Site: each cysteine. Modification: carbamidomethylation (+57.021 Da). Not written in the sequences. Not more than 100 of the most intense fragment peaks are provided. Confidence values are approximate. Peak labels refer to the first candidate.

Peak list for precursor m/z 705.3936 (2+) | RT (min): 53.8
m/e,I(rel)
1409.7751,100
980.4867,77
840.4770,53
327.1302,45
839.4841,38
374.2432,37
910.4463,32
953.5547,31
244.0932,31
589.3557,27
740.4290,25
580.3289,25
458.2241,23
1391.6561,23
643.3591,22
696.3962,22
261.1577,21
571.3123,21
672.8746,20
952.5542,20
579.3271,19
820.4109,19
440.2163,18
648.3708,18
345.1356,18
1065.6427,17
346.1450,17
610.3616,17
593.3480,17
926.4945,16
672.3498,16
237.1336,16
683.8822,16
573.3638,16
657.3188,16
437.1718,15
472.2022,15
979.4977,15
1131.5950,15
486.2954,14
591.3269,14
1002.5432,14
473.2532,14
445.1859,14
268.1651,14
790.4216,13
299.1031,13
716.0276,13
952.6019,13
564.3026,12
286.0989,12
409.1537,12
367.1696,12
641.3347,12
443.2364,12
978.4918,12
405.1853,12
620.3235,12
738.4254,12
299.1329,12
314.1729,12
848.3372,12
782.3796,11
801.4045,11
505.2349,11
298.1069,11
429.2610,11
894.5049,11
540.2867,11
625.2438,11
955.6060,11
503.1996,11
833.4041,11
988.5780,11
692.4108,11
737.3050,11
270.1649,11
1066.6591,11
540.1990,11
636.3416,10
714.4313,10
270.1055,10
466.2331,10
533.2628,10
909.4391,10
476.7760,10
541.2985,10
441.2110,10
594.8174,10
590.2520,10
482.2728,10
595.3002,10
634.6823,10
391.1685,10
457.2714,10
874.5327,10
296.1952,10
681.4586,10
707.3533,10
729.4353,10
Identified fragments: parent (1409.7751), b(3)-H2O (327.1302), y(8) (839.4841), y(4) (374.2432), b(2) (244.0932), b(4) (458.2241), parent-H2O(2+) (696.3962), y(3) (261.1577), b(5) (571.3123), y(9) (952.5542), b(4)-H2O (440.2163), y(12)(2+) (648.3708), b(3) (345.1356), y(10) (1065.6427), y(6) (610.3616), y(6)-NH3 (593.3480), b(6) (672.3498), b(10)-H2O (1131.5950), int TQH (367.1696), y(7) (738.4254), y(9)(2+) (476.7760), b(11)-H2O(2+) (594.8174)
Match: NETIITQHVLGGK - high
Formula: C61H104N18O20
Calculated mass: 1408.7674 Da
Error: +3.7 ppm
Share of listed intensity explained: 32%
Bond coverage: 9 of 12
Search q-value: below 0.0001
From protein: Uncharacterized WD repeat-containing protein C4F10.18 (SPAC4F10.18, O36030)
Neutral mass: 1408.773 Da

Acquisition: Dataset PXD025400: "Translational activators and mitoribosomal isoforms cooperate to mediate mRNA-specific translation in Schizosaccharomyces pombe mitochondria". The material is from Schizosaccharomyces pombe 927. Recorded for this sample: material: mitochondria; extract: anti-cMyc immunoprecipitate. The protease here was trypsin. The spectra were recorded on timsTOF Pro.